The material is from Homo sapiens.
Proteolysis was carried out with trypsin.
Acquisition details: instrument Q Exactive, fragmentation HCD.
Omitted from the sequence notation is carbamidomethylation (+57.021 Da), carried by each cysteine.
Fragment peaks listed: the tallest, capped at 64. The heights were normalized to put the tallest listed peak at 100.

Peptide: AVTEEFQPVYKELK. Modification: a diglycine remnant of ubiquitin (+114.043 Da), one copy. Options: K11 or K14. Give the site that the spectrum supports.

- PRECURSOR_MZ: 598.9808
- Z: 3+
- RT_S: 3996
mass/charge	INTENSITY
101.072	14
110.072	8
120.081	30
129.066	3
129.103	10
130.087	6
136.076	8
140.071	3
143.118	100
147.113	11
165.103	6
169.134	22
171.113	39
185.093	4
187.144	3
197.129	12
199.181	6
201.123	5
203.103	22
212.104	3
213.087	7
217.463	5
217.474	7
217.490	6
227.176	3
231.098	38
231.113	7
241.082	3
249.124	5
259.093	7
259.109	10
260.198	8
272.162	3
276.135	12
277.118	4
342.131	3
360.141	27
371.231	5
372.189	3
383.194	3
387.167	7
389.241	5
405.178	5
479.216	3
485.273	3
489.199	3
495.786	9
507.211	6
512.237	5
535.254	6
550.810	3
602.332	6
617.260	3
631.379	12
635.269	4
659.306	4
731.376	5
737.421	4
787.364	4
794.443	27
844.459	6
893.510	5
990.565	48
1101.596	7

The site of modification is K11; the peptide is AVTEEFQPVYK(gg)ELK. The observation of y1 at 147.113, y2 at 260.198 and y3 at 389.241 is consistent with K11 and inconsistent with K14.

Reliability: high, 99%
Labelled peaks: imm. Q at 101.072 | imm. F at 120.081 | y1-H2O at 129.103 | y1-NH3 at 130.087 | imm. Y at 136.076 | a2 at 143.118 | y1 at 147.113 | int(PV-CO) at 169.134 | b2 at 171.113 | int(PV) at 197.129 | int(VT) at 201.123 | int(TE-CO) at 203.103 | int(TE-H2O) at 213.087 | int(TE) at 231.098 | int(EE-H2O) at 241.082 | int(EF-CO) at 249.124 | int(EE) at 259.093 | int(EF-H2O) at 259.109 | y2 at 260.198 | b3 at 272.162 | int(FQ) at 276.135 | int(EF) at 277.118 | int(TEE-H2O) at 342.131 | int(TEE) at 360.141 | y3-H2O at 371.231 | int(K(gg)E) at 372.189 | b4-H2O at 383.194 | int(EFQ-H2O) at 387.167 | y3 at 389.241 | int(EFQ) at 405.178 | int(K(gg)EL) at 485.273 | y7 2+ at 495.786 | int(TEEF) at 507.211 | b5-H2O at 512.237 | int(YK(gg)E) at 535.254 | y8-H2O 2+ at 550.810 | int(PVYK(gg)) at 602.332 | y4 at 631.379 | b6-H2O at 659.306 | int(PVYK(gg)E) at 731.376 | b7-H2O at 787.364 | y5 at 794.443 | int(PVYK(gg)EL) at 844.459 | y6 at 893.510 | y7 at 990.565 | y8-NH3 at 1101.596